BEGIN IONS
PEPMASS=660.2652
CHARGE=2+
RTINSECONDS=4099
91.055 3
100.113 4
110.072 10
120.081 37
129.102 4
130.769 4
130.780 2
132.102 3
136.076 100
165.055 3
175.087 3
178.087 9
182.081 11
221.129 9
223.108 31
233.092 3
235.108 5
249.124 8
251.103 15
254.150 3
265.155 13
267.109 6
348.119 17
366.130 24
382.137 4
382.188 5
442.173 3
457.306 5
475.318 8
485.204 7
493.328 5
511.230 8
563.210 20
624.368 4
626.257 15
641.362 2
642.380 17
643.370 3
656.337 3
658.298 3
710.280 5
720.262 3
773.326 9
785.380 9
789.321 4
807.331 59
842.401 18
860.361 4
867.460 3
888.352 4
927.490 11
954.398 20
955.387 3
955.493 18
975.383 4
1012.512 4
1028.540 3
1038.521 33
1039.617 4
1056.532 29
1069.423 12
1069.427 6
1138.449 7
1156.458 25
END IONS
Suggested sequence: YSDFPFHEDY
Chance of being right: 0.99
Modified residues: none
Chemical formula: C63H74N12O20
Intensity explained: 59%
Backbone bonds with an ion: 7 of 9
Assignments:
- imm H, 110.072
- imm F, 120.081
- imm Y, 136.076
- y1, 182.081
- a2, 223.108
- b2-H2O, 233.092
- b2, 251.103
- HE internal, 267.109
- b3-H2O, 348.119
- b3, 366.130
- HED internal, 382.137
- PFH internal, 382.188
- PFHE internal, 511.230
- y4, 563.210
- PFHED internal, 626.257
- y5, 710.280
- y6-H2O, 789.321
- y6, 807.331
- y7, 954.398
- y8, 1069.427
- b9, 1138.449
- y9, 1156.458
Likely interfering peptide: RQLEEEGITFV, 2+, precursor 660.84. Ions: y2 265.155, b5 656.337, b6 785.380, b7 842.401, b9 1056.532

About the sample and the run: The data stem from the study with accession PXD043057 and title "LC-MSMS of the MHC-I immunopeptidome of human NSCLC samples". Material from Homo sapiens was analysed. Sample details: material: lung tumor tissue; clinical group: non-small cell lung carcinoma; extract: MHC class I immunoprecipitation (W6/32), eluted peptides. Proteolytic digestion was not part of the sample preparation. Instrument | orbitrap.